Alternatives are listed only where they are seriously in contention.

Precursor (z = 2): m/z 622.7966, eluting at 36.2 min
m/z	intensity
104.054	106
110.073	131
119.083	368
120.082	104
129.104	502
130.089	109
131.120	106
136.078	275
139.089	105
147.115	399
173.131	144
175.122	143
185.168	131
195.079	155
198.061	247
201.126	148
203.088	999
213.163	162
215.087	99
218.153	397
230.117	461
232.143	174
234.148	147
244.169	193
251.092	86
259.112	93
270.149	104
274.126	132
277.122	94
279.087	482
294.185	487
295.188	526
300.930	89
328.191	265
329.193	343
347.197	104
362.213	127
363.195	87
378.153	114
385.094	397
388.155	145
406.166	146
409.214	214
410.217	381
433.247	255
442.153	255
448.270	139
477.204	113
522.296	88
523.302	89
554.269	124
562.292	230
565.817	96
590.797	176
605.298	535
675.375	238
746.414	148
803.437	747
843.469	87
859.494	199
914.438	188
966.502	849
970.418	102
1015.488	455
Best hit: MM(ox)YGAIEAGGTK
Confidence: 50%
Competing matches: M(ox)MYGAIEAGGTK - 45%
From protein: Fructokinase (RAK27_00030, A0AAW9K0W6)
Position in protein: 1-12
Observed mass: 1243.579 Da
Explained peaks (best match): imm M at 104.054 | y1-H2O at 129.104 | y1-NH3 at 130.089 | imm Y at 136.078 | y1 at 147.115 | b2-CH4SO at 215.087 | a2 at 251.092 | b2 at 279.087 | y4 at 362.213 | b3-CH4SO at 378.153 | y5 at 433.247 | b3 at 442.153 | y6 at 562.292 | precursor-CH4SO^2+ at 590.797 | y7 at 675.375 | y8 at 746.414 | y9 at 803.437 | y10 at 966.502

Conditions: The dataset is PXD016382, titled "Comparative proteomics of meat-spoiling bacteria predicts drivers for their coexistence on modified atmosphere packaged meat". Five meat-spoiling bacteria (Brochothrix thermosphacta and four lactic acid bacteria of the genera Carnobacterium and Leuconostoc) were grown in a meat simulation medium under constant aeration with air, 100% N2, 30% CO2/70% O2 or 30% CO2/70% N2. The study asks how oxygen and carbon dioxide reshape each species' proteome, using label-free quantitative proteomics of exponential-phase cells from triplicate cultures. The proteins had been digested by trypsin. Instrument and fragmentation method: Q Exactive HF-X, HCD.